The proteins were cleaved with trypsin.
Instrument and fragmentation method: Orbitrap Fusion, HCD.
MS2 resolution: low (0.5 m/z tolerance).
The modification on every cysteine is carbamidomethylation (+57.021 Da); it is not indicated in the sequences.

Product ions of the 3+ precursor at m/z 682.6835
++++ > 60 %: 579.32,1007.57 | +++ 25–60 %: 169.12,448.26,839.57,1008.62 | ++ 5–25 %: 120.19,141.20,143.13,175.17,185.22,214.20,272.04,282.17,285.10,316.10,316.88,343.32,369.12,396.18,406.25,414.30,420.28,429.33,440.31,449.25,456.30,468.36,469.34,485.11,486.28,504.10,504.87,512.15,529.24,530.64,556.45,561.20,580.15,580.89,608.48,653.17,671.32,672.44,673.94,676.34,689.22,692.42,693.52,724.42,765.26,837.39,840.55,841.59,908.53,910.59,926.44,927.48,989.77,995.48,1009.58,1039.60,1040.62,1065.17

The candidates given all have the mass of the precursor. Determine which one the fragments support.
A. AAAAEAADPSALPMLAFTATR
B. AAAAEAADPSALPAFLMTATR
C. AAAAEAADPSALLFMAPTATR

Option: B; peptide: AAAAEAADPSALPAFLMTATR.

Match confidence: near certain, 99%
What each peak is:
1007.57,y9+
579.32,y5+
1008.62,y9+ isotope
448.26,y4+
839.57,y7+
692.42,y6+
840.55,y7+ isotope
910.59,y8+
671.32,b8+
926.44,b11+
120.19,imm. F
414.30,b5+
214.20,b3+
556.45,b7+
1039.60,b12+
580.15,y5+ isotope
175.17,y1+
927.48,b11+ isotope
420.28,y7++
449.25,y4+ isotope
143.13,b2+
285.10,b4+
837.39,b10-H2O+
396.18,b5-H2O+
1040.62,b12+ isotope